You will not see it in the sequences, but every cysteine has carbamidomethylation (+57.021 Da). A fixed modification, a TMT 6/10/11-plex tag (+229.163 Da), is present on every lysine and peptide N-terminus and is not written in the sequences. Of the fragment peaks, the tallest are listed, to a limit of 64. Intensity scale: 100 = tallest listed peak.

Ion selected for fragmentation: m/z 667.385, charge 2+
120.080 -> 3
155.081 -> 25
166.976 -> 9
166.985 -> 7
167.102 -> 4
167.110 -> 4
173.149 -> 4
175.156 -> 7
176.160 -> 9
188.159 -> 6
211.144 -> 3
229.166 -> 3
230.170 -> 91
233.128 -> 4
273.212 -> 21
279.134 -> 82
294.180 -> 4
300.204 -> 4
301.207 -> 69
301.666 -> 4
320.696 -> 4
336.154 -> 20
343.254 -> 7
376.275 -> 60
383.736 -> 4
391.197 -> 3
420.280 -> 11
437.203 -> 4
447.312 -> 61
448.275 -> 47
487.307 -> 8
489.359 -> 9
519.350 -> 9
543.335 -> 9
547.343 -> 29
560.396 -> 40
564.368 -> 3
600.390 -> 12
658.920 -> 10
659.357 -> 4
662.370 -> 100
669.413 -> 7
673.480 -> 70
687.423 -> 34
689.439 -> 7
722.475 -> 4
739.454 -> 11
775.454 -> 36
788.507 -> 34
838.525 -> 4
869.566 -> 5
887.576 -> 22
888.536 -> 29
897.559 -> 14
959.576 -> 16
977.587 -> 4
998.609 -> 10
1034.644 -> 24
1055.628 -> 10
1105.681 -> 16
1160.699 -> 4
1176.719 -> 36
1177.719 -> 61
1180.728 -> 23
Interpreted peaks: y(2) +PY (279.134) | y(3) +G (336.154) | y(4) +T (437.203) | b(1) +I (343.254) | b(3) +GS (487.307) | b(4) +L (600.390) | b(5) +S (687.423) | b(7) +PL (897.559) | b(8) +T (998.609) | b(9) +G (1055.628) | b(5)-H2O (669.413) | a(7) (869.566) | whole tag (230.170)
Candidate: IGSLSPLTGPY
Estimated confidence: near certain
Modified residues: only the fixed ones
Share of listed intensity explained: 23%
Bond coverage: 7 of 10
Protein match: Branched-chain amino acid ABC transporter substrate-binding protein (DQK91_04950, A0A6P1ZNW6)
Location: 30-40
Taxon: Oceanidesulfovibrio marinus
Neutral mass: 1332.755 Da
Specificity: one end was not made by the enzyme
Residues the ladder does not order: G2-S3, P6-L7, P10-Y11

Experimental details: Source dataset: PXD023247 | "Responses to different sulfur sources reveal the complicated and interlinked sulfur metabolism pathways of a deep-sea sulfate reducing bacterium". The sample is from Oceanidesulfovibrio marinus. Recorded for this sample: run type: fraction series; strain: CS1; material: cells. Protease for the digest: trypsin. Fragmentation was carried out by HCD, with Q Exactive Plus as the instrument.